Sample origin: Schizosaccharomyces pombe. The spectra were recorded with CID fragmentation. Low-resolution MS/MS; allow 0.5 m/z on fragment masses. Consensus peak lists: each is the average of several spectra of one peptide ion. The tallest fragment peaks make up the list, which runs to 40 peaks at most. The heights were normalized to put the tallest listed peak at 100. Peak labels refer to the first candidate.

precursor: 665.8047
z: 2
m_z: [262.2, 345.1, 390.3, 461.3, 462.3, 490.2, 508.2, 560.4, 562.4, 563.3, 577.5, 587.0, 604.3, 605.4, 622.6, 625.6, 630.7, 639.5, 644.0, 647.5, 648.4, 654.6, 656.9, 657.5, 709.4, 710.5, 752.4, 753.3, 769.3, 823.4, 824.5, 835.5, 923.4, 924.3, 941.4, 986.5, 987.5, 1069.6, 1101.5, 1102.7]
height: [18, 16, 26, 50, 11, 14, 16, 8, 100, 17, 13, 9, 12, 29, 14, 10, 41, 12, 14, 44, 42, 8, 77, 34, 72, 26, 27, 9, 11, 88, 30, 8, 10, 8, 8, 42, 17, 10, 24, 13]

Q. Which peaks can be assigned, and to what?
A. {"262.2": "y2", "345.1": "b4", "390.3": "y3", "461.3": "y4", "462.3": "y4 iso1", "490.2": "b5-H2O", "508.2": "b5", "562.4": "y5", "563.3": "y5 iso1", "587.0": "y10(2+)", "604.3": "b6-H2O", "656.9": "prec-H2O(2+)", "709.4": "y6", "710.5": "y6 iso1", "752.4": "b7-NH3", "753.3": "b7-NH3 iso1", "769.3": "b7", "823.4": "y7", "824.5": "y7 iso1", "923.4": "b9-H2O", "941.4": "b9", "986.5": "y8", "987.5": "y8 iso1", "1069.6": "b10", "1101.5": "y9", "1102.7": "y9 iso1"}

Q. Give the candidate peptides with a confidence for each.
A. TGADYNFTAQSR (confidence 0.99)

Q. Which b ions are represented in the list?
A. b4, b5, b7, b9 and b10.

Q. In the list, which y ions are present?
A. y2, y3, y4, y5, y6, y7, y8, y9 and y10.